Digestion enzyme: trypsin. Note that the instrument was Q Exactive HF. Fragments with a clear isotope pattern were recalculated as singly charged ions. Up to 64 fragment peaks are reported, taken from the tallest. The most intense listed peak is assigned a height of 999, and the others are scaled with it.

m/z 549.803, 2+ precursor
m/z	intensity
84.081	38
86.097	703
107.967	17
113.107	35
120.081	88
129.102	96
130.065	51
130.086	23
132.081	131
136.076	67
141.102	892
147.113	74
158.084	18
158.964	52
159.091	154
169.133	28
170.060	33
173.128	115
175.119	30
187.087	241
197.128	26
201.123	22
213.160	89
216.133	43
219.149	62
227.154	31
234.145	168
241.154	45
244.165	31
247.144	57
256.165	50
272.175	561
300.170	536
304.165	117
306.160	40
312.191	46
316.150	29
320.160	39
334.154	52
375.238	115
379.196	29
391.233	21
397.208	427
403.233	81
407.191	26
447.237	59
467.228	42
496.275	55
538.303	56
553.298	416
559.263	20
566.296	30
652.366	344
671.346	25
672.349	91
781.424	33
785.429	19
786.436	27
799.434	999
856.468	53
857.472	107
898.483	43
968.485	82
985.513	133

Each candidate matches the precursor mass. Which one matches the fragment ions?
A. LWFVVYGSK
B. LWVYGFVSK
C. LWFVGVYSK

C
The matched b and y ions number 8 for A, 5 for B and 10 for C.

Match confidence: very high, 99%
Explained peaks:
| m/z | ion |
|---|---|
| 84.081 | imm. K-NH3 |
| 86.097 | imm. L/I |
| 120.081 | imm. F |
| 129.102 | y1-H2O |
| 130.086 | y1-NH3 |
| 136.076 | imm. Y |
| 147.113 | y1 |
| 159.091 | imm. W |
| 216.133 | y2-H2O |
| 219.149 | int FV-CO |
| 234.145 | y2 |
| 247.144 | int FV |
| 256.165 | int VGV |
| 272.175 | a2 |
| 300.170 | b2 |
| 304.165 | int FVG |
| 306.160 | int WF-CO |
| 320.160 | int GVY |
| 334.154 | int WF |
| 379.196 | y3-H2O |
| 397.208 | y3 |
| 403.233 | int FVGV |
| 407.191 | int GVYS |
| 447.237 | b3 |
| 496.275 | y4 |
| 553.298 | y5 |
| 652.366 | y6 |
| 781.424 | y7-H2O |
| 799.434 | y7 |
| 968.485 | y8-NH3 |
| 985.513 | y8 |